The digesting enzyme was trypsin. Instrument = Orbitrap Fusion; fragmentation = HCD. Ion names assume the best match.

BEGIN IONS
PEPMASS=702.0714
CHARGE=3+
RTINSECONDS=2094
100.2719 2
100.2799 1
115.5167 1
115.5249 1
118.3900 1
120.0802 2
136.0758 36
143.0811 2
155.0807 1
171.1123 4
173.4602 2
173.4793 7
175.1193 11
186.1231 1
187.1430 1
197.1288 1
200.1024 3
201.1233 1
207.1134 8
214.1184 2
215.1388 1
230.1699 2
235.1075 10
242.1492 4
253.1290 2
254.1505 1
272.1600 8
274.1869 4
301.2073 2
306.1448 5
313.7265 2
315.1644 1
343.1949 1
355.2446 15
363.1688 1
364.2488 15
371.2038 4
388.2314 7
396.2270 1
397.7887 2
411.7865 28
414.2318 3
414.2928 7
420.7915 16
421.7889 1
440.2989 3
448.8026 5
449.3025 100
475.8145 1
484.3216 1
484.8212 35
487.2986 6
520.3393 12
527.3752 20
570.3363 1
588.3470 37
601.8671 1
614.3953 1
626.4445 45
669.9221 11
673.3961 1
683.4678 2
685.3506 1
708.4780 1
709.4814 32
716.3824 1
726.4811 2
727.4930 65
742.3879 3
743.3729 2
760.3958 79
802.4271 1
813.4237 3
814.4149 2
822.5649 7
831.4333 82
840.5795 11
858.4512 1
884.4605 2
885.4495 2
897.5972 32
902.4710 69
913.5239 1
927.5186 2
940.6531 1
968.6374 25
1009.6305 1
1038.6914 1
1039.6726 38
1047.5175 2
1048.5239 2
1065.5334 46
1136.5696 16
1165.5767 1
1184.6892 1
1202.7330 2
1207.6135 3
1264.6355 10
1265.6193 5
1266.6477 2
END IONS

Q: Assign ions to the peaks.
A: immonium Y (136.0758) | int AA (143.0811) | int LG (171.1123) | y1 (175.1193) | int VN-CO (186.1231) | int TL-CO (187.1430) | int TL-H2O (197.1288) | int GAA (200.1024) | int VT (201.1233) | int AY-CO (207.1134) | int VN (214.1184) | int TL (215.1388) | cleaved tag (230.1699) | int AY (235.1075) | int LGA (242.1492) | int TLG-H2O (254.1505) | int TLG (272.1600) | y2 (274.1869) | b1 (301.2073) | int AAY (306.1448) | int TVN (315.1644) | int GAAY (363.1688) | y3-NH3 (371.2038) | y3 (388.2314) | int TVNV (414.2318) | b2 (414.2928) | y4 (487.2986) | b3 (527.3752) | y5-H2O (570.3363) | y5 (588.3470) | b4 (626.4445) | b5-H2O (709.4814) | b5 (727.4930) | y7-H2O (742.3879) | y7-NH3 (743.3729) | y7 (760.3958) | y8-H2O (813.4237) | b6-H2O (822.5649) | y8 (831.4333) | b6 (840.5795) | y9-H2O (884.4605) | y9-NH3 (885.4495) | b7 (897.5972) | y9 (902.4710) | b8 (968.6374) | b9 (1039.6726) | y10-H2O (1047.5175) | y10-H2O isotope (1048.5239) | y10 (1065.5334) | y11 (1136.5696) | b10 (1202.7330) | y12 (1207.6135) | y13 (1264.6355)

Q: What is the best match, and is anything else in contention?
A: [TMT6plex]-ALLVTLGAAYAAGDTVNVR - 0.99

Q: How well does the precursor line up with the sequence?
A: Calc. m/z 702.0703, error +1.6 ppm.